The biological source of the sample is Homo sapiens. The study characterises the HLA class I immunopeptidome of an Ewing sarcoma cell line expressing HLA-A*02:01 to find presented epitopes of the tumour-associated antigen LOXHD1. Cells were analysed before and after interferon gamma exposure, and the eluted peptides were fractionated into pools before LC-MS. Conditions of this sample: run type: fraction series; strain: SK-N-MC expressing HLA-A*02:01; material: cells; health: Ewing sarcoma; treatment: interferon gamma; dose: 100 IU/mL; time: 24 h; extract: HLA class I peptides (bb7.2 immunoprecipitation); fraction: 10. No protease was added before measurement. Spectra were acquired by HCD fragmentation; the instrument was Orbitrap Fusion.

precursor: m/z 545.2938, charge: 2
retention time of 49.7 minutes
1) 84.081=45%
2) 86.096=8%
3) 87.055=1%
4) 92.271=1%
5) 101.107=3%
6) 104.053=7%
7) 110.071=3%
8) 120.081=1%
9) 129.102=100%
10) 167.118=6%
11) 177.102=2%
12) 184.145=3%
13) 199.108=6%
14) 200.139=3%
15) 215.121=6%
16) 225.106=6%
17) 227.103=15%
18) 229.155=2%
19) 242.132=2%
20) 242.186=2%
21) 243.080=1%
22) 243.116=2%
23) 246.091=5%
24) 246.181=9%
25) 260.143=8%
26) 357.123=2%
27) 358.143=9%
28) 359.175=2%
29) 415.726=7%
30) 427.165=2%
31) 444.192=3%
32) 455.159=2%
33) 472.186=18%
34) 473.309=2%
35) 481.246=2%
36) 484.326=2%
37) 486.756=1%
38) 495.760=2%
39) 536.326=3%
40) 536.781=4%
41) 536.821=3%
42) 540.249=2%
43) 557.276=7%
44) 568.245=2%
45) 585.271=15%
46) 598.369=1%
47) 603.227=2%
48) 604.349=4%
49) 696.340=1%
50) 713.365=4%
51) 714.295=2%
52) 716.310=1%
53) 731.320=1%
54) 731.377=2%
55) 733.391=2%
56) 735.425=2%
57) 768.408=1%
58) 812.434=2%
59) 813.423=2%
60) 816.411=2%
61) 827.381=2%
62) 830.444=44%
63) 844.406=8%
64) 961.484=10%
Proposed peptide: KMPEMNIKV
Certainty: 99%
Alternatives: n/a
Mods: none
Chemical formula: C47H84N12O13S2
Theoretical neutral mass: 1088.5722 Da
Error: +0.8 ppm
Share of listed intensity explained: 53%
Cleavages seen: 8 of 8
Source protein: Neuroblast differentiation-associated protein AHNAK (AHNAK, Q09666)
Observed mass: 1088.573 Da
Interpreted peaks: 84.081 = immonium K-NH3; 86.096 = immonium L/I; 87.055 = immonium N; 101.107 = a1; 104.053 = immonium M; 229.155 = y2-NH3; 242.132 = b2-H2O; 243.116 = b2-NH3; 246.181 = y2; 260.143 = b2; 358.143 = int MPE; 359.175 = int MNI; 415.726 = y7++; 472.186 = int PEMN; 473.309 = y4; 481.246 = y8++; 486.756 = b8++; 536.781 = prec-NH3++; 585.271 = int PEMNI; 604.349 = y5; 713.365 = int PEMNIK; 714.295 = b6-NH3; 731.320 = b6; 733.391 = y6; 812.434 = y7-H2O; 813.423 = y7-NH3; 816.411 = a7; 827.381 = b7-NH3; 830.444 = y7; 844.406 = b7; 961.484 = y8